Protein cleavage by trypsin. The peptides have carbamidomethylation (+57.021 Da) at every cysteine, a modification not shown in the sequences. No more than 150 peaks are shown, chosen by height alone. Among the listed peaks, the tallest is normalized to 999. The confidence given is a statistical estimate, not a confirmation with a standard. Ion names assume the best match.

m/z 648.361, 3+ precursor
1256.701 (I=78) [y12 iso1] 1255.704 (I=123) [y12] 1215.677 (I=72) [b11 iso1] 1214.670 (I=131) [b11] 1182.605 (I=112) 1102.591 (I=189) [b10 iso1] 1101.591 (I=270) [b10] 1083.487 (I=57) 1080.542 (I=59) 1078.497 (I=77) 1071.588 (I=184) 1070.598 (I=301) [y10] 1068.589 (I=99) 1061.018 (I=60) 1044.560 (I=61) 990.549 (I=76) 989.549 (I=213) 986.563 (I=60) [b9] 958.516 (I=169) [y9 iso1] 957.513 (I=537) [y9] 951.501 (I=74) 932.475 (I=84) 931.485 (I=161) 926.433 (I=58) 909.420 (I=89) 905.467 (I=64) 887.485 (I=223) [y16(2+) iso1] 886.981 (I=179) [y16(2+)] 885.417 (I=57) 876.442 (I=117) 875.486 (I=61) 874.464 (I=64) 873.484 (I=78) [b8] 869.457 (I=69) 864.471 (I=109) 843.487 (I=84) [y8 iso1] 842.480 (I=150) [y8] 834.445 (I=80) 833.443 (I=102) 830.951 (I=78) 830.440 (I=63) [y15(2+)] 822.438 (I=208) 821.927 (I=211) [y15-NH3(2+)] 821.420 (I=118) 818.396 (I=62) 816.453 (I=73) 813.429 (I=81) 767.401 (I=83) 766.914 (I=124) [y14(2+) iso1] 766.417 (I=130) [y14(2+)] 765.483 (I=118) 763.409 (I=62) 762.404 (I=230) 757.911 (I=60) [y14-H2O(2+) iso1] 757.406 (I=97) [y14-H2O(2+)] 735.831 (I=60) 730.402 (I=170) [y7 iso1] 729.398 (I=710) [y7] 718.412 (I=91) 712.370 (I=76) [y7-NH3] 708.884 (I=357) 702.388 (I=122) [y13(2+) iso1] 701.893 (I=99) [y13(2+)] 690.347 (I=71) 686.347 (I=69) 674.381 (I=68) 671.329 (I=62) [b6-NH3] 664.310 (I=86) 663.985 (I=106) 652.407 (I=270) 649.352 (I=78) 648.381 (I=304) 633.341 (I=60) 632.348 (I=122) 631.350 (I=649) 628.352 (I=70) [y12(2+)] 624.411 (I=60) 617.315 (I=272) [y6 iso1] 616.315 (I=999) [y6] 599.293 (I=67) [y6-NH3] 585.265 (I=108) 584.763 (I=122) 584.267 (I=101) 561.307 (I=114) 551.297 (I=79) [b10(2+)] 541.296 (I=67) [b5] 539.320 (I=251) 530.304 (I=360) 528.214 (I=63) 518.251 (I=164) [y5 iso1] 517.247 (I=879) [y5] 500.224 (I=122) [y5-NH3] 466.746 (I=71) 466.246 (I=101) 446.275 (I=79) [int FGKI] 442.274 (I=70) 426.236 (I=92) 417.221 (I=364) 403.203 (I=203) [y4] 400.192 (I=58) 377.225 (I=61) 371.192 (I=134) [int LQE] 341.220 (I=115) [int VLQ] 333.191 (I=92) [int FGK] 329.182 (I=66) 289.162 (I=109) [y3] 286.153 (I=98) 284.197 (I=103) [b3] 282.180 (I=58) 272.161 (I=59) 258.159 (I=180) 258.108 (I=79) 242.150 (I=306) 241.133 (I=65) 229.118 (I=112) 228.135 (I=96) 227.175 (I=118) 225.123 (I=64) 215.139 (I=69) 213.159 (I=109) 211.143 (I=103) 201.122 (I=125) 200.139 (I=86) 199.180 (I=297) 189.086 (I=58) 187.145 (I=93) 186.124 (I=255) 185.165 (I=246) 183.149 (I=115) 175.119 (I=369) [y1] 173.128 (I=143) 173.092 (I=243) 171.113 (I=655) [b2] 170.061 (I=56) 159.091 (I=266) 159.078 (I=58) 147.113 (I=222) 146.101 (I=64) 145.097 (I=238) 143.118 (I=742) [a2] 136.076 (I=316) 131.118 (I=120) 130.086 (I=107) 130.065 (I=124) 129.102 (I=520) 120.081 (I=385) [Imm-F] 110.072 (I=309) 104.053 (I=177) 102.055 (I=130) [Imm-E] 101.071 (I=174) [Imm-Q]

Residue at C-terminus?
Arginine, symbol R.

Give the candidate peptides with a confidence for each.
AVLQEFGKIDILVNNGGR
Estimated confidence: 99%
Apparently also in the isolation window: IPLSQLLTSDNMTINQR [z=3] - 211.143 (b2), 417.221 (y3), 530.304 (y4), 539.320 (b5), 631.350 (y5), 765.483 (b7), 1068.589 (b10), 1078.497 (y9)